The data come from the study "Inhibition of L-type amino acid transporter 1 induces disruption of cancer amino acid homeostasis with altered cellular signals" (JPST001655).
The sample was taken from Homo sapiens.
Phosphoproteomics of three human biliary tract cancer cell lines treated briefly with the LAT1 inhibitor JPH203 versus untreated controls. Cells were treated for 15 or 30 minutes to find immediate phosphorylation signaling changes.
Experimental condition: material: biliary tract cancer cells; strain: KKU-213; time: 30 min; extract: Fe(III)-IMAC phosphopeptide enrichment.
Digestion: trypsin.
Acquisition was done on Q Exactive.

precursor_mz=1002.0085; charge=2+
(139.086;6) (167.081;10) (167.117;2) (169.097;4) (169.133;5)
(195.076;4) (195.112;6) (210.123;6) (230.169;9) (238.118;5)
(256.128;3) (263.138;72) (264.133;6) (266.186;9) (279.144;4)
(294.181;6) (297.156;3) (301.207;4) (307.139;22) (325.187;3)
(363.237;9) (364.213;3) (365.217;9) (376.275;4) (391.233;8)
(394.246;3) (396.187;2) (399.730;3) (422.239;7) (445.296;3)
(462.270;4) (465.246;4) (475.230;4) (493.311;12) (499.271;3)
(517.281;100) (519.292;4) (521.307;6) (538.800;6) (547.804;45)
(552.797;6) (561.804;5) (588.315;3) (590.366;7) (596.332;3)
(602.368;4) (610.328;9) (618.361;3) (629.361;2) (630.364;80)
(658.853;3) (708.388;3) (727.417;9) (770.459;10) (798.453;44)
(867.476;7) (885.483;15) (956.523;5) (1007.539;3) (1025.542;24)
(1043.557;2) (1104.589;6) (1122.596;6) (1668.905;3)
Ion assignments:
ion	m/z
b3	517.281
b4	630.364
y2	263.138
b6	798.453
b9-H3PO4	1025.542
b7	885.483
a6	770.459
internal-PPVA	365.217
tag ion	230.169
b5	727.417
internal-PPPV	391.233
internal-PPVAG	422.239
b7-H2O	867.476
internal-PP	195.112
b10-H3PO4	1122.596
internal-PPV	294.181
internal-PPVAGV	521.307
internal-PAS-H2O	238.118
b8	956.523
b1	301.207
internal-PPPVAG	519.292
internal-PPPVA	462.270
internal-PA	169.097
a4	602.368
internal-PAS	256.128
b3-H2O	499.271
internal-PVAG	325.187
internal-PP-CO	167.117
Sequence: (tmt)-ATDIPASAS(ph)PPPVAGVPF (almost certain)
Modified residues: a TMT 6/10/11-plex tag on the N-terminus and phosphorylation on S9; Molecular formula: C86[13C]4H141N19[15N]O29P; Theoretical neutral mass: 2002.0015 Da; Bond coverage: 8 of 17; Protein: Zinc finger protein 687 (ZNF687, Q8N1G0); Precursor neutral mass: 2002.002 Da; Stretches of unproven order: T2-D3, S9-V16, P17-F18